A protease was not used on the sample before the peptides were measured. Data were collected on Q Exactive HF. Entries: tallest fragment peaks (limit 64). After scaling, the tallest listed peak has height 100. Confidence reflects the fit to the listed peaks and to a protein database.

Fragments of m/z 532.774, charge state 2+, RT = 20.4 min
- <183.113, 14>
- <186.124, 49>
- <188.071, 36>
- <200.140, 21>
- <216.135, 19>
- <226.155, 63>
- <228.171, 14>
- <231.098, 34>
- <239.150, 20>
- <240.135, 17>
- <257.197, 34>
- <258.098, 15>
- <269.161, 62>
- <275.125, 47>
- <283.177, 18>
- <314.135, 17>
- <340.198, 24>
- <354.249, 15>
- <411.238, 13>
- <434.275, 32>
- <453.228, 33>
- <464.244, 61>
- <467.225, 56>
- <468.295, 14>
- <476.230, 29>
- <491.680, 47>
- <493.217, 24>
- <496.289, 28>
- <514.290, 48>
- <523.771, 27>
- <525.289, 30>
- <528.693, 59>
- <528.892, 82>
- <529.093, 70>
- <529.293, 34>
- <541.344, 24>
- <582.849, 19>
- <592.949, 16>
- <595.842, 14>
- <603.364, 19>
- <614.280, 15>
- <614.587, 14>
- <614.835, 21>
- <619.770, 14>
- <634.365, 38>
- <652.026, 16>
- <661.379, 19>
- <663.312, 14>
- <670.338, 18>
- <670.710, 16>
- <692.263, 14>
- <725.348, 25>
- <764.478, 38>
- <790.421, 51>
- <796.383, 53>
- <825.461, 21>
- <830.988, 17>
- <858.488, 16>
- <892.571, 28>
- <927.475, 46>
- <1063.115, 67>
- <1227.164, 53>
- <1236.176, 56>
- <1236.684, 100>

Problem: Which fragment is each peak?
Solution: 269.161 is y2; 275.125 is b2; 340.198 is y3; 411.238 is y4; 464.244 is y8++; 467.225 is b8++; 523.771 is precursor-H2O++; 661.379 is y6; 725.348 is b6; 790.421 is y7; 796.383 is b7; 927.475 is y8

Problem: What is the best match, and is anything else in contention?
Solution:
- HHELHAAHL: very high

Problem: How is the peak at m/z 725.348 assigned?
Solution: For m/z 725.348, the assignment is b6: the first 6 residues (HHELHA), charge 1+.

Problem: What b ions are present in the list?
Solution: b2, b6, b7 and b8.